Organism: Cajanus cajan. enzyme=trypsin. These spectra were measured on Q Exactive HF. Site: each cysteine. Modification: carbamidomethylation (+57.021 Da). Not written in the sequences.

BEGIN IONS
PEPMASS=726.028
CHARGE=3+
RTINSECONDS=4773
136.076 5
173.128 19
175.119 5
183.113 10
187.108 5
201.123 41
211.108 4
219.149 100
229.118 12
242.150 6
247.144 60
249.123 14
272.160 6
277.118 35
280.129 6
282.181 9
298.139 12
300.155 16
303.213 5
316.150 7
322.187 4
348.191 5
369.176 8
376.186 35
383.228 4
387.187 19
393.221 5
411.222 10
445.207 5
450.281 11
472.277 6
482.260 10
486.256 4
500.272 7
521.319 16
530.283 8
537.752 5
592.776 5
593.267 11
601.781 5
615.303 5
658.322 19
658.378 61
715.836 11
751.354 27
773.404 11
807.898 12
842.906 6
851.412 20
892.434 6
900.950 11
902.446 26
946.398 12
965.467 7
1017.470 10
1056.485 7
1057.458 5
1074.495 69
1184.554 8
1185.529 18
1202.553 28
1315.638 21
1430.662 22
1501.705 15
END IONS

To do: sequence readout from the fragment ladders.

The 3+ precursor at m/z 726.028 corresponds to a neutral mass of 2175.062 Da.

y series | from C-terminus | start H2O + H+ (19.018):
y2 303.213: +284.195 = a gap that fits K + R (order open)
y3 450.281: +147.068 = F
y4 521.319: +71.038 = A
y5 658.378: +137.059 = H
y6 773.404: +115.026 = D
y7 902.446: +129.042 = E
y8 1017.470: +115.024 = D
y9 1074.495: +57.025 = G
y10 1202.553: +128.058 = Q
y11 1315.638: +113.085 = L/I
y12 1430.662: +115.024 = D
y13 1501.705: +71.043 = A
From the final y ion to the full peptide (MH+): 674.36 = residues not identified by this step

b ions in order from the N-terminus, measured from a proton (1.007):
b2 247.144: +246.137 = a gap that fits F + V (order open)
b3 376.186: +129.042 = E

b 376.186 plus y 1501.705 differs from the neutral mass plus two protons by 299.19 = residues not identified by this step

Result: (246.137 Da)E(299.19 Da)ADLQGDEDHAF(284.195 Da), incomplete where a mass is shown. L is written for L/I.

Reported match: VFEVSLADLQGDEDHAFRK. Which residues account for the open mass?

246.137 = VF (calculated 246.137)
299.19 = VSL (calculated 299.185)
284.195 = RK (calculated 284.196)
The peptide's calculated mass is 2175.060 Da.

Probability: 99%
Fragment assignments: a2 at 219.149; y9 at 1074.495; y5 at 658.378; b2 at 247.144; int(SL) at 201.123; int(FE) at 277.118; b3 at 376.186; y10 at 1202.553; y13 2+ at 751.354; y7 at 902.446; y12 at 1430.662; y11 at 1315.638; y15 2+ at 851.412; int(SL-CO) at 173.128; y11 2+ at 658.322; int(SLAD) at 387.187; y10-NH3 at 1185.529; int(LAD) at 300.155; y4 at 521.319; y13 at 1501.705; int(FE-CO) at 249.123; int(EV) at 229.118; y14 2+ at 807.898; int(EVS-H2O) at 298.139; y10-NH3 2+ at 593.267; y16 2+ at 900.950; y12 2+ at 715.836; y3 at 450.281; y6 at 773.404; int(SL-H2O) at 183.113; y8 at 1017.470; int(EVS) at 316.150; y17 2+ at 965.467; y9-H2O at 1056.485; y16-NH3 2+ at 892.434; int(SLA) at 272.160; y15-NH3 2+ at 842.906; int(LQ) at 242.150; y2 at 303.213; y9 2+ at 537.752; y10 2+ at 601.781; a3 at 348.191; y10-H2O 2+ at 592.776; int(VS) at 187.108; int(EV-H2O) at 211.108